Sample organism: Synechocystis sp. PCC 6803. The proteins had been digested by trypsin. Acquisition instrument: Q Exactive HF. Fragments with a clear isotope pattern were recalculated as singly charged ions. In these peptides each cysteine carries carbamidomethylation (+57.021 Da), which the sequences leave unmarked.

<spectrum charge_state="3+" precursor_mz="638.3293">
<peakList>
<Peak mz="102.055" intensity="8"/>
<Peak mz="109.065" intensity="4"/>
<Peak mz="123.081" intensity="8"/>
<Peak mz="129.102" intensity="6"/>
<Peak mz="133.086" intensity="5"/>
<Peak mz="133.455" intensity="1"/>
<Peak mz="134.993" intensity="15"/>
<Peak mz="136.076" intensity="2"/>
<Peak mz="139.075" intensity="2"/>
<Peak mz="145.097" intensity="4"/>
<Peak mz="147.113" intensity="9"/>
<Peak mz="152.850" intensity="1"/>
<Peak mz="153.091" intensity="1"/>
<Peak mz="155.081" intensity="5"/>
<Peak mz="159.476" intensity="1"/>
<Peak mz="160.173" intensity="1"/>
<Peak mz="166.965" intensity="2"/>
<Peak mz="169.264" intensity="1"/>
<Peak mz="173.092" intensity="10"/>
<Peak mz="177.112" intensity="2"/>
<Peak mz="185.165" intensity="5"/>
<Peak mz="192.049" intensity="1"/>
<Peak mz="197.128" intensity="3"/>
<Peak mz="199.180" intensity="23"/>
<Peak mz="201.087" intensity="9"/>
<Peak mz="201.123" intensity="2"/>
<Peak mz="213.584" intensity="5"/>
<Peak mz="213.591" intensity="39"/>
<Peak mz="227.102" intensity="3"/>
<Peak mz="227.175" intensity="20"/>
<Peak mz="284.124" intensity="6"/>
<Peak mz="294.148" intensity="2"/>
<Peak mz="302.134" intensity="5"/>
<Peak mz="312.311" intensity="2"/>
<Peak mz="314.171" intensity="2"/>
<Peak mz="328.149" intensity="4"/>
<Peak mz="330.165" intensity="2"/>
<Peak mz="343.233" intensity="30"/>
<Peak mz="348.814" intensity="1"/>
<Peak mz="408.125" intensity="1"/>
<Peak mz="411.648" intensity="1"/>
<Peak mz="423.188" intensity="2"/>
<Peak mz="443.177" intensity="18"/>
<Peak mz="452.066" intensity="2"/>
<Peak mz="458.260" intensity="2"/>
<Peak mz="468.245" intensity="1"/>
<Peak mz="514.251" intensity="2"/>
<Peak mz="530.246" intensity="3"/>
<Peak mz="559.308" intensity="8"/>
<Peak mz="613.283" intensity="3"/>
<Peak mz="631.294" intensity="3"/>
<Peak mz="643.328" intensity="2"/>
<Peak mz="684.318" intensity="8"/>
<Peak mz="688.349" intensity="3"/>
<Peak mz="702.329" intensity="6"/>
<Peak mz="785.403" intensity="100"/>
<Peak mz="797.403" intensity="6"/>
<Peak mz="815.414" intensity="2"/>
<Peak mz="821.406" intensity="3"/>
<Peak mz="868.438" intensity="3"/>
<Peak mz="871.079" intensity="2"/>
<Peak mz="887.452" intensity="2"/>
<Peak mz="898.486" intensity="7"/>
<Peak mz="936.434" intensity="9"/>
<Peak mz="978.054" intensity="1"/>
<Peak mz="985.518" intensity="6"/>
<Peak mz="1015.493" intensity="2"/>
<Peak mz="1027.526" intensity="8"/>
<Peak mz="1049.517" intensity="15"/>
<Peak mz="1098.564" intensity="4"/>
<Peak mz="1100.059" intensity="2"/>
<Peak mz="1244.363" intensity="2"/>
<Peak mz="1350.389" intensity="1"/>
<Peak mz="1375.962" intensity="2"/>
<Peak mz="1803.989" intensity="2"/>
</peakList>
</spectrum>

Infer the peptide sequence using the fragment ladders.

The uncharged mass of the precursor at m/z 638.3293 (3+) is 1911.966 Da.

y ions, from the C-terminus, starting at water plus a proton (19.018):
y1 147.113: +128.095 = K
y3 343.233: +196.120 = maybe P + V; order not shown
y4 458.260: +115.027 = D
y5 559.308: +101.048 = T
y6 688.349: +129.041 = E
y7 785.403: +97.054 = P
y8 898.486: +113.083 = L/I
y9 1027.526: +129.040 = E
y10 1098.564: +71.038 = A
End of the y ladder to MH+: 814.41 = a gap that this step does not resolve

Here is the b series, read from the N-terminus and starting from a proton (1.007):
b2 173.092: +172.085 = maybe A + T; order not shown
b3 302.134: +129.042 = E
b5 530.246: +228.112 = maybe D + L/I, or E + V, or M + P; order not shown
b6 631.294: +101.048 = T
b7 702.329: +71.035 = A
b8 815.414: +113.085 = L/I
b10 1015.493: +200.079 = maybe A + E; order not shown

So far the sequence reads [172.085]E[228.112]TALAELPETD[196.120]K, with masses in place of the unread parts. Leu and Ile weigh the same, so both are written L.

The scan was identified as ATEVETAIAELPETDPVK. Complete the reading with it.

- AT: calculated 172.085, observed 172.085
- VE: calculated 228.111, observed 228.112
- PV: calculated 196.121, observed 196.120
The whole peptide comes to 1911.968 Da, against 1911.966 measured.

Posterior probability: 99%
Peak identities:
y1: 147.11
y3: 343.23
y4: 458.26
y5: 559.31
y6: 688.35
y7: 785.40
y8: 898.49
y9: 1027.53
y10: 1098.56
b2: 173.09
b3: 302.13
b5: 530.25
b6: 631.29
b7: 702.33
b8: 815.41
b10: 1015.49
y1-H2O: 129.10
b2-H2O: 155.08
b3-H2O: 284.12
b6-H2O: 613.28
b7-H2O: 684.32
b8-H2O: 797.40
b9-H2O: 868.44
a2: 145.10
int(PV): 197.13
int(AE): 201.09
int(PE): 227.10
int(IAE): 314.17
int(PET): 328.15
int(TEV): 330.17
int(PETD): 443.18
imm(E): 102.06